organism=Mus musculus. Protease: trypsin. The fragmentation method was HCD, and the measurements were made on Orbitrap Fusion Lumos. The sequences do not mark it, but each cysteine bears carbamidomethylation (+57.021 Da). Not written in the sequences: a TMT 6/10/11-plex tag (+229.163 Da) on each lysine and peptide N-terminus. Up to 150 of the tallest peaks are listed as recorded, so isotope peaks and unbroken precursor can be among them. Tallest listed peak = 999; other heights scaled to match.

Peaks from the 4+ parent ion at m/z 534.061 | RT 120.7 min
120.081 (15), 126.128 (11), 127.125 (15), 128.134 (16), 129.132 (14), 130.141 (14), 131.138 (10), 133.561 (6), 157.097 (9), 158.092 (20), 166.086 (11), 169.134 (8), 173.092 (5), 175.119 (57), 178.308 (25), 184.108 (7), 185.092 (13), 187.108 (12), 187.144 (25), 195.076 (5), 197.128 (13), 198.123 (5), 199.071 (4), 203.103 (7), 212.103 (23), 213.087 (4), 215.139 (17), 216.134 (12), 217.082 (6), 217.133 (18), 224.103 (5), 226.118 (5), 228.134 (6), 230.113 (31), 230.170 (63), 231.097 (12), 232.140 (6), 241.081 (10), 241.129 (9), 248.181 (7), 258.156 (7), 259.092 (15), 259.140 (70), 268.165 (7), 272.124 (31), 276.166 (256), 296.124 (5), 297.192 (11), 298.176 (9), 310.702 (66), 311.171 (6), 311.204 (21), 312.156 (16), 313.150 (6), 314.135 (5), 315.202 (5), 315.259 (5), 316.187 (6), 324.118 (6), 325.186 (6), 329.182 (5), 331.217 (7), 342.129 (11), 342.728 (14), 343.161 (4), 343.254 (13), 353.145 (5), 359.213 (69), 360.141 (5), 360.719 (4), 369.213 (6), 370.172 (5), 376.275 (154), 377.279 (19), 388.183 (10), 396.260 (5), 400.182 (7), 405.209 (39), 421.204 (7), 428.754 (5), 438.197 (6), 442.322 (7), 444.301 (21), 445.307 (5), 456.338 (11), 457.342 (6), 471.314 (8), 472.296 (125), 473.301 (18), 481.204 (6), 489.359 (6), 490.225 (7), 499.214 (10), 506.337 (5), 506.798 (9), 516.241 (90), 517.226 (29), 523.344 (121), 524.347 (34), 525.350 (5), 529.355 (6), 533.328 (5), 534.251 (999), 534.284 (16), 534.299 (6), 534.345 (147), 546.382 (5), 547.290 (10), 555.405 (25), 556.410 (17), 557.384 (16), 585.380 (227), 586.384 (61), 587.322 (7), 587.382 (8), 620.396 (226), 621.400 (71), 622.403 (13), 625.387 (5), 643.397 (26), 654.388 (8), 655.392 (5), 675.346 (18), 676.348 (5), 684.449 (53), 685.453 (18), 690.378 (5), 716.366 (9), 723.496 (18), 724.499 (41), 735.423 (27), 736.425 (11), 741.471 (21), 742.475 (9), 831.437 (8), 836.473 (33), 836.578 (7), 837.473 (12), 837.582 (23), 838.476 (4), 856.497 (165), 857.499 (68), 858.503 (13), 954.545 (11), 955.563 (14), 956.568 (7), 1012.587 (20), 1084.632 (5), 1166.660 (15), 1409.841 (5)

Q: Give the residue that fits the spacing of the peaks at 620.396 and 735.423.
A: A gap of 115.027 fits aspartate (D), residue mass 115.027.

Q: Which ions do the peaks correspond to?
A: 120.081 immonium F, 126.128 tag reporter, 127.125 tag reporter, 128.134 tag reporter, 129.132 tag reporter, 130.141 tag reporter, 131.138 tag reporter, 157.097 internal VG, 173.092 internal AT, 185.092 internal DP-CO, 187.144 internal TI-CO, 197.128 internal TI-H2O, 199.071 internal TD-H2O, 212.103 internal GAT-H2O, 213.087 internal DP, 215.139 internal TI, 217.082 internal TD, 228.134 internal VGA, 230.113 internal GAT, 230.170 cleaved tag, 272.124 internal VGD, 296.124 internal TDP-H2O, 298.176 internal TIT-H2O, 310.702 y3++, 311.204 y3++ isotope, 314.135 internal TDP, 316.187 internal TIT, 329.182 internal VGAT, 331.217 a1+, 343.161 internal DVGA, 359.213 b1+, 376.275 y1+, 377.279 y1+ isotope, 444.301 a2+, 445.307 a2+ isotope, 472.296 b2+, 473.301 b2+ isotope, 523.344 y2+, 524.347 y2+ isotope, 525.350 y2+ 2nd isotope, 557.384 a3+, 585.380 b3+, 586.384 b3+ isotope, 587.382 b3+ 2nd isotope, 620.396 y3+, 621.400 y3+ isotope, 622.403 y3+ 2nd isotope, 684.449 b4+, 685.453 b4+ isotope, 735.423 y4+, 736.425 y4+ isotope, 741.471 b5+, 742.475 b5+ isotope, 836.473 y5+, 837.473 y5+ isotope, 838.476 y5+ 2nd isotope, 856.497 b6+, 857.499 b6+ isotope, 858.503 b6+ 2nd isotope, 955.563 b7+, 956.568 b7+ isotope, 1012.587 b8+, 1166.660 b10-H2O+

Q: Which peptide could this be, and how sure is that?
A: {"EILVGDVGATITDPFK": "very strong"}

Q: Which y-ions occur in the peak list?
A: y1, y2, y3, y4 and y5.

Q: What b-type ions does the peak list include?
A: b1, b2, b3, b4, b5, b6, b7 and b8.